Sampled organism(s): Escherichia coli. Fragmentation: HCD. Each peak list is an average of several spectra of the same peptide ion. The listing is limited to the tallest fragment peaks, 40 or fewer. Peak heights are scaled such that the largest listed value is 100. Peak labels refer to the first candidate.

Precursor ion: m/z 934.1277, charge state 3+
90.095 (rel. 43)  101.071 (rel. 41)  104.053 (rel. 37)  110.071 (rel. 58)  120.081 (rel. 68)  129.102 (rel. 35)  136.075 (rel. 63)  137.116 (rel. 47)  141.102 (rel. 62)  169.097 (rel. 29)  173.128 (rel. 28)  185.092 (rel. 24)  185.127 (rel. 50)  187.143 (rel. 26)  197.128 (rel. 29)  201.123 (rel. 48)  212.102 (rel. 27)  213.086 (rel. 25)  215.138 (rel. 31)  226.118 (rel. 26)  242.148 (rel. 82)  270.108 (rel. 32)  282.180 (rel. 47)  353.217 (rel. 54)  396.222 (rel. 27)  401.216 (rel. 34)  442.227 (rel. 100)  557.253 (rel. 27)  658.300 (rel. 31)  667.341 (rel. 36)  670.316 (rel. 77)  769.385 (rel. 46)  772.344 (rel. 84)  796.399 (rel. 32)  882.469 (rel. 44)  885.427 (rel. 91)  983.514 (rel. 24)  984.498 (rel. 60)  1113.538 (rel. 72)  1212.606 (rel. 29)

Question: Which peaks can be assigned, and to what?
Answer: y(1) = 185.127, y(2) = 242.148, y(4) = 442.227, y(5) = 557.253, y(6) = 658.300, y(7) = 772.344, y(8) = 885.427, y(9) = 984.498, y(10) = 1113.538, y(11) = 1212.606, b(3) = 401.216, b(6) = 670.316, b(7) = 769.385, b(8) = 882.469, b(9) = 983.514, internal TV-CO = 173.128, internal LT-CO = 187.143, internal LT-H2O = 197.128, internal TV = 201.123, internal LT = 215.138, internal PGD = 270.108, Q immonium = 101.071, M immonium = 104.053, Y immonium = 136.075

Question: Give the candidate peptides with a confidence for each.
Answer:
1. AYR[Label:13C(6)15N(4)]PGDVLTTMSGQTVEVLNTDAEGR[Label:13C(6)15N(4)] (99%)